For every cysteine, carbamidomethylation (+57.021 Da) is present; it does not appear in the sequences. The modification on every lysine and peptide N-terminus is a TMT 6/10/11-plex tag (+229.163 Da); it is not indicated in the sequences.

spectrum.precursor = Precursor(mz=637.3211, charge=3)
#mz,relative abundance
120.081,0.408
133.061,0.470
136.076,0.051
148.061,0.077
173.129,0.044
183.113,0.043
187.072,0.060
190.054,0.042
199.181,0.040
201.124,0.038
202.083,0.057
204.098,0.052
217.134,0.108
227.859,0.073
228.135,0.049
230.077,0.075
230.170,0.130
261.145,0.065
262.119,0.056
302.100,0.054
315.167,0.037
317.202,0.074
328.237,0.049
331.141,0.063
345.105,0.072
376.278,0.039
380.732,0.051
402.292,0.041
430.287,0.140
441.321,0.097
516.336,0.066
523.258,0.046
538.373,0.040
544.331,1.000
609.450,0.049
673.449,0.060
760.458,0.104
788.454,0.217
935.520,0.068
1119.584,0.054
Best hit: SLNPFFNSLLNDDAN (prob. 99%)
Modifications: only the fixed ones; Molecular formula: C82[13C]4H129N20[15N]O28; Monoisotopic mass: 1908.9420 Da; Mass error: -0.3 ppm; Explained intensity: 77%; Bond coverage: 7 of 14; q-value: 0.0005; Protein: Eukaryotic translation initiation factor 4G1, isoform B (eIF4G1, A8DZ29); Position in protein: 1905-1919; Species: Drosophila melanogaster; Observed mass: 1908.941 Da; Order not shown by the fragments: P4-F5, N7-D13
Peak labels: b3 544.331; y1 133.061; immonium F 120.081; b5 788.454; b2 430.287; intact tag 230.170; a5 760.458; internal ND 230.077; b1 317.202; internal NDD 345.105; b6 935.520; a3 516.336; y2-NH3 187.072; internal NS 202.083; internal FN 262.119; y3-NH3 302.100; y2 204.098; internal LN 228.135; internal SL-CO 173.129; internal SL-H2O 183.113; a2 402.292; internal SL 201.124; internal NSL 315.167

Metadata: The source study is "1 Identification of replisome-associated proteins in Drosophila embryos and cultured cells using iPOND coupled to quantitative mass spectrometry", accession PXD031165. The material is from Drosophila melanogaster. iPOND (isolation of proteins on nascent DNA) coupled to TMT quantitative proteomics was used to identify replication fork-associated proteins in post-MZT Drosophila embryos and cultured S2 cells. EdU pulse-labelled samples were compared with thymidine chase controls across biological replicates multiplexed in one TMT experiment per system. Sample conditions: extract: iPOND streptavidin pull-down of EdU-labelled nascent chromatin; multiplexed conditions: EdU pulse and thymidine chase replicates. The proteins were cleaved with trypsin. Fragmentation technique: HCD.